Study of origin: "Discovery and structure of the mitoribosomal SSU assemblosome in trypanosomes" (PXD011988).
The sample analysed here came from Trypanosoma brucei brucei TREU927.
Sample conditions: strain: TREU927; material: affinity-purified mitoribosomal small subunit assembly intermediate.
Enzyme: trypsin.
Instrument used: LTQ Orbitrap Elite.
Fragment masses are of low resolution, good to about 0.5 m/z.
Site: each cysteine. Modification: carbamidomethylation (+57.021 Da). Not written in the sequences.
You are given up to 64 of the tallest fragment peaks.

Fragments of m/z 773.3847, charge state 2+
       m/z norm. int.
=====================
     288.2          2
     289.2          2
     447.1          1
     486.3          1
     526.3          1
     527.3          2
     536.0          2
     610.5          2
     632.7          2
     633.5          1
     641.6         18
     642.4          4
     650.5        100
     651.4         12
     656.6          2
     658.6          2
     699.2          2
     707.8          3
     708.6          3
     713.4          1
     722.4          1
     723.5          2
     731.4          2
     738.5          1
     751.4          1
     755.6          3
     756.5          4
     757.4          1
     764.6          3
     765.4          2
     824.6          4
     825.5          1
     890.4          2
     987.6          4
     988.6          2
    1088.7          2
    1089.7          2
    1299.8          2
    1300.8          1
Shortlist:
1. MDPNTYTLYATKK	0.99
PTMs: none | Formula: C69H108N16O22S | Calculated monoisotopic mass: 1544.7545 Da | Mass error: +0.2 ppm | Intensity explained: 71% | Bonds covered: 5 of 12 | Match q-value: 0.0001 | Source protein: Uncharacterized protein (Tb11.02.1110, Q386E8) | Precursor neutral mass: 1544.755 Da
Explained peaks: 536.0 [y9-H2O++]; 641.6 [y11-H2O++]; 650.5 [y11++]; 707.8 [y12++]; 722.4 [b6+]; 764.6 [parent-H2O++]; 824.6 [y7+]; 825.5 [y7+ isotope]; 987.6 [y8+]; 988.6 [y8+ isotope]; 1088.7 [y9+]; 1089.7 [y9+ isotope]